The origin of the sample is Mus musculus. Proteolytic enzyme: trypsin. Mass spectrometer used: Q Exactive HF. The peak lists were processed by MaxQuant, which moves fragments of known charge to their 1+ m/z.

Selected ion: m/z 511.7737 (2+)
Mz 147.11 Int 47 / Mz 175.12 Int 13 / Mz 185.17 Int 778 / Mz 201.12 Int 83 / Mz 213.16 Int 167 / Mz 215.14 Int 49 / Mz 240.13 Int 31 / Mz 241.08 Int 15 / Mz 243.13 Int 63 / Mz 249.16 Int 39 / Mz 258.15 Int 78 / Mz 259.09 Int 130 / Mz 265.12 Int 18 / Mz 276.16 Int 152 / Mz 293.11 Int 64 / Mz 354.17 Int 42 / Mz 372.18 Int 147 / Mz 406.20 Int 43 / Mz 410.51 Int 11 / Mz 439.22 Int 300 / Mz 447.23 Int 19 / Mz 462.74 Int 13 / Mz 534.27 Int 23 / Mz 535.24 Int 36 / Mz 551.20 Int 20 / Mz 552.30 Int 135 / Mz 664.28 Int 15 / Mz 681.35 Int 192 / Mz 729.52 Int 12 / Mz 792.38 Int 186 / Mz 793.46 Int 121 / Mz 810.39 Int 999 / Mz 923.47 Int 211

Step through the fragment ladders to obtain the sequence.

For the precursor at m/z 511.7737 in charge state 2+, the neutral mass is 1021.533 Da.

The y-ion series, read from the C-terminus, with a start of 19.018 (water plus a proton):
y1 147.11: +128.09 = K
y2 276.16: +129.05 = E
y3 439.22: +163.06 = Y
y4 552.30: +113.08 = L/I
y5 681.35: +129.05 = E
y6 810.39: +129.04 = E
y7 923.47: +113.08 = L/I
Between the last y ion and the whole peptide (MH+): 99.07 = V

The peptide VIEEIYEK is the match, with a theoretical mass of 1021.533 Da. The mass differences alone cannot distinguish L from I.

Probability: 99%
Ions assigned: y_1 = 147.11, y_2 = 276.16, y_3 = 439.22, y_4 = 552.30, y_5 = 681.35, y_6 = 810.39, y_7 = 923.47, b_2 = 213.16, y_2-H2O = 258.15, y_6-H2O = 792.38, a_2 = 185.17, int. IE-CO = 215.14, int. EE-H2O = 241.08, int. IE = 243.13, int. EE = 259.09, int. YE-CO = 265.12, int. YE = 293.11, int. IEE-H2O = 354.17, int. IEE = 372.18, int. EIY = 406.20, int. EEIY = 535.24